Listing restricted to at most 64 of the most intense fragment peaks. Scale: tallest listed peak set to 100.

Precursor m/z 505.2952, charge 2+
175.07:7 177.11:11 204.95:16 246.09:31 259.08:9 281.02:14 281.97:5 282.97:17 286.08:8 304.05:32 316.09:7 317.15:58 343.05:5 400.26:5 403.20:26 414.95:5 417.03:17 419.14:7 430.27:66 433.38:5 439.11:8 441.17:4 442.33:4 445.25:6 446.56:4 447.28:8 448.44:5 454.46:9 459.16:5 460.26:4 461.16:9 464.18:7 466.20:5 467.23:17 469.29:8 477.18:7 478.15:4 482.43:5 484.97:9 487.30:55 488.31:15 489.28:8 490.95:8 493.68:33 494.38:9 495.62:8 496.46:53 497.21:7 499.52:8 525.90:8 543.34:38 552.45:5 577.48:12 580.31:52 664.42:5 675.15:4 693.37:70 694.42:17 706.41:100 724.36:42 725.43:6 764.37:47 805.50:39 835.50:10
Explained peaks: y1 +R at 175.07 | y2 +A at 246.09 | y3 +A at 317.15 | y4 +L at 430.27 | y5 +L at 543.34 | y6 +Y at 706.41 | y7 +V at 805.50 | y7^2 at 403.20 | b2 +GF at 204.95 | b3 +V at 304.05 | b4 +Y at 467.23 | b5 +L at 580.31 | b6 +L at 693.37 | b7 +A at 764.37 | b8 +A at 835.50 | b3-H2O at 286.08 | a2 at 177.11 | precursor-H2O^2 at 496.46 | b6 13C at 694.42
Rank 1: GFVYLLAAR
Probability: 99%
PTMs: none
Calculated monoisotopic mass: 1008.5757 Da
Precursor mass error: +0.2 ppm
Bond coverage: 7 of 8
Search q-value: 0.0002

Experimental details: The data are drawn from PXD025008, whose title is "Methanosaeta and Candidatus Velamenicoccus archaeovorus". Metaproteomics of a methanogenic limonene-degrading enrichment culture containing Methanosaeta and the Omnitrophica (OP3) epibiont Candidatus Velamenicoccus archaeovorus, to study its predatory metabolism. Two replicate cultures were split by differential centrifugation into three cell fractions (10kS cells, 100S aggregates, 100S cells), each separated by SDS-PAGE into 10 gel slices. enzyme=trypsin. Acquisition details: instrument LTQ Orbitrap Velos, fragmentation CID. Fragments were measured at unit resolution, so match them within 0.5 m/z.